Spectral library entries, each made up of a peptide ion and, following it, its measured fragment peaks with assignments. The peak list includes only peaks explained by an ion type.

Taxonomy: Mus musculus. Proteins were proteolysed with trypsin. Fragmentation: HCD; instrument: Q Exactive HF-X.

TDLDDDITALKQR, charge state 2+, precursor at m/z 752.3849
[
• {716.442, 100.0} = y6
• {217.082, 77.8} = b2
• {175.119, 71.9} = y1
• {644.351, 58.6} = y11++
• {1174.610, 58.3} = y10
• {615.396, 40.9} = y5
• {944.554, 34.4} = y8
• {1059.581, 34.3} = y9
• {431.273, 34.2} = y3
• {303.177, 29.8} = y2
• {544.357, 26.5} = y4
• {675.246, 25.1} = b6
• {459.170, 24.1} = internal DLDD
• {445.194, 21.9} = b4
• {587.809, 21.9} = y10++
• {530.292, 21.1} = y9++
• {330.166, 19.8} = b3
• {560.220, 12.8} = b5
• {415.264, 9.5} = y7++
]
Est. probability: 99%

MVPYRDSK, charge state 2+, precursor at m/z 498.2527
[
• {203.121, 100.0} = a2
• {765.388, 67.8} = y6
• {383.198, 44.7} = y6++
• {234.145, 28.0} = y2
• {129.102, 22.5} = y1-H2O
• {104.053, 18.2} = imm M
• {70.066, 17.7} = imm P
• {532.252, 17.2} = internal PYRD
• {231.116, 15.1} = b2
• {147.113, 11.9} = y1
• {84.081, 11.2} = imm K-NH3
• {136.076, 11.0} = imm Y
• {72.081, 9.2} = imm V
• {762.360, 6.2} = b6
• {668.338, 5.8} = y5
• {374.192, 4.7} = y6-H2O++
• {216.135, 3.2} = y2-H2O
• {432.733, 2.4} = y7++
• {747.378, 2.4} = y6-H2O
• {619.285, 2.1} = internal PYRDS
• {505.277, 2.1} = y4
• {864.450, 1.2} = y7
]
Est. probability: 99%

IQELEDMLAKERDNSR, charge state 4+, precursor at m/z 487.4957
[
• {667.828, 100.0} = y11++
• {732.349, 89.5} = y12++
• {175.119, 71.0} = y1
• {610.315, 62.4} = y10++
• {544.795, 61.2} = y9++
• {225.124, 37.4} = b2-NH3
• {788.892, 36.3} = y13++
• {376.197, 17.4} = y3
• {853.412, 7.2} = y14++
• {958.476, 6.3} = y8-NH3
• {887.437, 6.0} = y7-NH3
]
Est. probability: 99%